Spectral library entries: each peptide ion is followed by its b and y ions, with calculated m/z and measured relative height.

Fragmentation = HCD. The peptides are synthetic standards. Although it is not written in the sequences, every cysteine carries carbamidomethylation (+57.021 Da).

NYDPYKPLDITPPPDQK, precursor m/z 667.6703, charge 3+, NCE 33
> 147.113 / 16% [y1+]
> 244.129 / 1% [y4++]
> 275.171 / 12% [y2+]
> 278.114 / 26% [b2+]
> 292.656 / 6% [y5++]
> 341.182 / 22% [y6++]
> 390.198 / 2% [y3+]
> 391.706 / 1% [y7++]
> 393.140 / 12% [b3+]
> 487.251 / 18% [y4+]
> 490.193 / 2% [b4+]
> 553.761 / 2% [b9++]
> 584.304 / 61% [y5+]
> 674.877 / 4% [y12++]
> 681.357 / 100% [y6+]
> 756.409 / 2% [y13++]
> 782.404 / 14% [y7+]
> 804.935 / 8% [y14++]
> 862.449 / 2% [y15++]
> 895.488 / 2% [y8+]
> 991.488 / 1% [b8+]
> 1010.515 / 3% [y9+]
> 1106.515 / 18% [b9+]
> 1219.599 / 3% [b10+]
> 1220.652 / 22% [y11+]

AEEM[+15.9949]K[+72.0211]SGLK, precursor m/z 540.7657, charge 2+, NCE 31
> 147.113 / 78% [y1+]
> 201.087 / 100% [b2+]
> 260.197 / 9% [y2+]
> 317.218 / 29% [y3+]
> 330.130 / 24% [b3+]
> 339.144 / 1% [b5++]
> 376.205 / 5% [y6++]
> 404.250 / 70% [y4+]
> 411.171 / 3% [b7++]
> 440.726 / 10% [y7++]
> 477.165 / 2% [b4+]
> 505.247 / 14% [y8++]
> 604.366 / 44% [y5+]
> 677.281 / 1% [b5+]
> 751.402 / 27% [y6+]
> 821.335 / 4% [b7+]
> 880.444 / 75% [y7+]
> 1009.487 / 15% [y8+]

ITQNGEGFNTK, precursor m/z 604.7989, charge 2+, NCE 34
> 147.113 / 84% [y1+]
> 215.139 / 9% [b2+]
> 248.160 / 100% [y2+]
> 362.203 / 7% [y3+]
> 566.293 / 9% [y5+]
> 752.357 / 14% [y7+]
> 847.394 / 19% [b8+]
> 866.400 / 16% [y8+]

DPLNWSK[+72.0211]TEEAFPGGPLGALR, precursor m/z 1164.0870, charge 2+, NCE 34
> 175.119 / 41% [y1+]
> 213.087 / 18% [b2+]
> 288.203 / 6% [y2+]
> 326.171 / 11% [b3+]
> 359.240 / 6% [y3+]
> 416.262 / 9% [y4+]
> 440.214 / 20% [b4+]
> 626.293 / 8% [b5+]
> 626.398 / 8% [y6+]
> 683.420 / 8% [y7+]
> 740.441 / 8% [y8+]
> 837.494 / 100% [y9+]
> 913.441 / 6% [b7+]
> 984.562 / 21% [y10+]
> 1055.600 / 19% [y11+]
> 1184.642 / 13% [y12+]
> 1313.685 / 18% [y13+]
> 1414.733 / 31% [y14+]
> 1614.849 / 15% [y15+]
> 1701.881 / 21% [y16+]
> 1887.960 / 5% [y17+]

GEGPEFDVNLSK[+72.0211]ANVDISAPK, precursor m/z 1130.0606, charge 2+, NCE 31
> 147.113 / 10% [y1+]
> 187.071 / 4% [b2+]
> 244.093 / 5% [b3+]
> 244.166 / 100% [y2+]
> 315.203 / 19% [y3+]
> 341.146 / 5% [b4+]
> 402.235 / 64% [y4+]
> 470.188 / 12% [b5+]
> 515.319 / 35% [y5+]
> 601.325 / 1% [y11++]
> 617.257 / 22% [b6+]
> 630.346 / 38% [y6+]
> 657.867 / 1% [y12++]
> 729.414 / 10% [y7+]
> 732.284 / 23% [b7+]
> 815.391 / 8% [b15++]
> 831.352 / 29% [b8+]
> 843.457 / 32% [y8+]
> 895.470 / 2% [y16++]
> 914.494 / 59% [y9+]
> 945.395 / 7% [b9+]
> 1008.518 / 17% [y18++]
> 1037.029 / 8% [y19++]
> 1057.008 / 1% [b20++]
> 1058.479 / 14% [b10+]
> 1101.550 / 1% [y20++]
> 1114.610 / 23% [y10+]
> 1145.511 / 2% [b11+]
> 1201.642 / 73% [y11+]
> 1314.726 / 26% [y12+]
> 1345.627 / 1% [b12+]
> 1416.664 / 1% [b13+]
> 1428.769 / 47% [y13+]
> 1527.838 / 20% [y14+]
> 1629.776 / 1% [b15+]
> 1642.865 / 27% [y15+]
> 1744.802 / 1% [b16+]
> 1789.933 / 7% [y16+]
> 1857.886 / 1% [b17+]
> 1918.976 / 1% [y17+]

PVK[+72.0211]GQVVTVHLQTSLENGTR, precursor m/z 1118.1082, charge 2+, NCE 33
> 175.119 / 7% [y1+]
> 197.128 / 5% [b2+]
> 397.245 / 49% [b3+]
> 447.231 / 17% [y4+]
> 454.266 / 12% [b4+]
> 576.274 / 13% [y5+]
> 582.325 / 43% [b5+]
> 681.393 / 32% [b6+]
> 689.358 / 10% [y6+]
> 776.390 / 11% [y7+]
> 780.461 / 17% [b7+]
> 877.437 / 15% [y8+]
> 881.509 / 7% [b8+]
> 919.990 / 5% [y17++]
> 1005.496 / 31% [y9+]
> 1020.048 / 24% [y18++]
> 1117.636 / 17% [b10+]
> 1255.639 / 100% [y11+]
> 1354.707 / 30% [y12+]
> 1455.755 / 62% [y13+]
> 1554.823 / 45% [y14+]
> 1653.892 / 17% [y15+]
> 1781.950 / 7% [y16+]
> 1838.972 / 19% [y17+]

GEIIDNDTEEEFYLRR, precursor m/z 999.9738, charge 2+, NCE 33
> 175.119 / 67% [y1+]
> 187.071 / 29% [b2+]
> 300.155 / 56% [b3+]
> 607.367 / 8% [y4+]
> 621.809 / 98% [y9++]
> 679.323 / 12% [y10++]
> 736.344 / 100% [y11++]
> 754.436 / 21% [y5+]
> 793.858 / 13% [y12++]
> 850.400 / 21% [y13++]
> 883.478 / 13% [y6+]
> 906.942 / 38% [y14++]
> 1242.611 / 16% [y9+]
> 1586.708 / 8% [y12+]
> 1824.829 / 10% [b15+]